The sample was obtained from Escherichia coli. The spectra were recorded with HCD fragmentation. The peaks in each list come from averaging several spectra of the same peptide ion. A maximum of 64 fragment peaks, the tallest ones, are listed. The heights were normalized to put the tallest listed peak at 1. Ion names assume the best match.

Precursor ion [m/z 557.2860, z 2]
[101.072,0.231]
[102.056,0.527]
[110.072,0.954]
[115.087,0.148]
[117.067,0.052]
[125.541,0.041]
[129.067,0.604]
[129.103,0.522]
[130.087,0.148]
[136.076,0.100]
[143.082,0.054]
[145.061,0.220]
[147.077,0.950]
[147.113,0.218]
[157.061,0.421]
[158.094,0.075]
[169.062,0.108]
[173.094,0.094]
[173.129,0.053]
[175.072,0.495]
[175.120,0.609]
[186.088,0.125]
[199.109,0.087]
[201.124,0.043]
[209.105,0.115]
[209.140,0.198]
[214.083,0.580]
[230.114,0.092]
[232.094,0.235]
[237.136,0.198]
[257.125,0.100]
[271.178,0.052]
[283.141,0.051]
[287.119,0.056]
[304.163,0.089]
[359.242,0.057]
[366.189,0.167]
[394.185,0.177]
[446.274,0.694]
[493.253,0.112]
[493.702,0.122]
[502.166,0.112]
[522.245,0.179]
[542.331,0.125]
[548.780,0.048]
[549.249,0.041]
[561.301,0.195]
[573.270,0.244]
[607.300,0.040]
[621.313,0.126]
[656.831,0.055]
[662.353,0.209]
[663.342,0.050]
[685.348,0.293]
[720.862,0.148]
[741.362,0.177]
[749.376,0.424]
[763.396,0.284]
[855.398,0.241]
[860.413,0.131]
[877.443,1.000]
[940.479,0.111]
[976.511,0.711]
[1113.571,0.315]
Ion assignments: {"175.120": "y1 +R", "359.242": "y3 +AI", "446.274": "y4 +S", "561.301": "y5 +D", "662.353": "y6 +T", "763.396": "y7 +T", "877.443": "y8 +N", "976.511": "y9 +V", "237.136": "b2 +HV", "158.094": "y1-17", "271.178": "y2-17", "860.413": "y8-17", "209.140": "a2", "548.780": "precursor-17^2+", "1113.571": "precursor", "110.072": "H immonium"}
Candidate: HVNTTDSAIR
Match probability: 99%
Modifications: none
Molecular formula: C45H76N16O17
Calculated mass: 1112.5574 Da
Matched intensity: 38%
Backbone bonds with an ion: 8 of 9
Protein match: Peptide chain release factor RF1 (prfA, P0A7I0)
Protein positions: 236-245
Order taken from the database: A8-I9